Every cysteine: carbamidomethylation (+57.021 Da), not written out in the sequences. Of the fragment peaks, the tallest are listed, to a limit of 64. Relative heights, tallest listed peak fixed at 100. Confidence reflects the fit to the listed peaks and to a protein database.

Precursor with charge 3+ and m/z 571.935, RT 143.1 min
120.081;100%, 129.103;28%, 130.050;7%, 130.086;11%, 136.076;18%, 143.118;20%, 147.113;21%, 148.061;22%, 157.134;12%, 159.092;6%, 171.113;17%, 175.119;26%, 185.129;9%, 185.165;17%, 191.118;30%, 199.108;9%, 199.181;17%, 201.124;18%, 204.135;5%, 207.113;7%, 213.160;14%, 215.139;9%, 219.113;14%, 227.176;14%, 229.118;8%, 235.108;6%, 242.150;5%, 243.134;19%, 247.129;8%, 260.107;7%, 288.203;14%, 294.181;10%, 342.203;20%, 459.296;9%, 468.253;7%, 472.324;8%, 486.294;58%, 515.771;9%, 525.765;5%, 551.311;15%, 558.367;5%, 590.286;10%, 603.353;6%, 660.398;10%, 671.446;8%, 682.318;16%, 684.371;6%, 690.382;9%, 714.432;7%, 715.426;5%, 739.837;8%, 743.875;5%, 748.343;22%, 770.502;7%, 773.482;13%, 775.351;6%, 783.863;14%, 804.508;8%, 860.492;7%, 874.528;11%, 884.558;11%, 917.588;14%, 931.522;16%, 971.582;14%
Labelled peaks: y1 +K (147.113), y2 +F (294.181), y8++ (468.253), y9++ +D (525.765), y10++ +E (590.286), y12++ +NW(ox) (748.343), y13++ +A (783.863), b2 +FA (219.113), y1-H2O (129.103), y1-NH3 (130.086), y11-H2O++ (682.318), y12-NH3++ (739.837), a2 (191.118), F immonium (120.081), W immonium (159.092)
Assignment: FANW(ox)EDGDRIEAFK [0.75]; none of these [0.25]
Observed mass: 1712.783 Da

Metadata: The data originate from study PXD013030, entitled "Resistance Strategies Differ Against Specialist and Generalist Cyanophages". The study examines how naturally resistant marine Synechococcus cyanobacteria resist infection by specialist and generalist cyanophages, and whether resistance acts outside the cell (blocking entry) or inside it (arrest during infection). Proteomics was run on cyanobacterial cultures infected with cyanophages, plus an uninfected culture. The sample: organism: Synechococcus; treatment: cyanophage infection. Enzyme: trypsin. Instrument used: Q Exactive. Fragmentation used: HCD.